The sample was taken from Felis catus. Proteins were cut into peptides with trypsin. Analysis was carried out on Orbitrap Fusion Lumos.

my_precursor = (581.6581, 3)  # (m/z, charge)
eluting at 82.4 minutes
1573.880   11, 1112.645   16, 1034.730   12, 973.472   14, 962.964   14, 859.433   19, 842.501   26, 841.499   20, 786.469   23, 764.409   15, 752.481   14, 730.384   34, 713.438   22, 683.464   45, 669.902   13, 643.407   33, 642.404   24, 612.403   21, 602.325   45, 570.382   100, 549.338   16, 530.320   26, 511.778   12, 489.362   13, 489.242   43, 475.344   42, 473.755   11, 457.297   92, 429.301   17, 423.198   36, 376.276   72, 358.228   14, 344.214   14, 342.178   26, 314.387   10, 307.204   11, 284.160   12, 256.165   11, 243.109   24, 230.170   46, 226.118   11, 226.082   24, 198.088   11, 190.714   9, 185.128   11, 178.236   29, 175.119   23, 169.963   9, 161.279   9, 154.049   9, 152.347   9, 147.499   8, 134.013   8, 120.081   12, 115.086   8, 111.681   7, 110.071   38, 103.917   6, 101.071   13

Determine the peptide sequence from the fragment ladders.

The neutral mass is 1741.952 Da for the 3+ precursor at m/z 581.6581.

y ladder from the C-terminus, baseline water + proton = 19.018:
y1 175.119: +156.101 = R
y 489.242: +314.123 = a mass that would fit Q + W
y 602.325: +113.083 = L/I
y 730.384: +128.059 = Q
y 859.433: +129.049 = E
y 973.472: +114.039 = N
The last y ion falls 769.49 short of MH+, which corresponds to residues not identified by this step

The b series goes from the N-terminus, and its starting value is a proton (1.007):
b1 344.214: +343.207 = N with the terminal +229.16
b2 457.297: +113.083 = L/I
b3 570.382: +113.085 = L/I
b4 683.464: +113.082 = L/I

The complement of y 973.472 lies 87.03 from b 683.464: S

Sequence with mass gaps: [TMT6plex]-NLLLSNEQL[314.123 Da]R. L = Leu or Ile.

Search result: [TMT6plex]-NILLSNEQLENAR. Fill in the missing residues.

ENA accounts for the 314.123 gap (calc. 314.123).
Whole peptide: calculated 1741.953 Da, measured 1741.952.

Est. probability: 99%
Interpreted peaks:
imm Q: 101.071
y1: 175.119
intact tag: 230.170
b1: 344.214
a2: 429.301
b2: 457.297
y4: 489.242
b3: 570.382
y5: 602.325
b4: 683.464
y6: 730.384
b5-H2O: 752.481
y7: 859.433
y8: 973.472
Probable second peptide in the scan: [TMT6plex]-EAVIAQISSHVK[TMT6plex] [z=3] - y1 376.276, y2 475.344, y3 612.403, b4 642.404, b5 713.438, y5 786.469, b6 841.499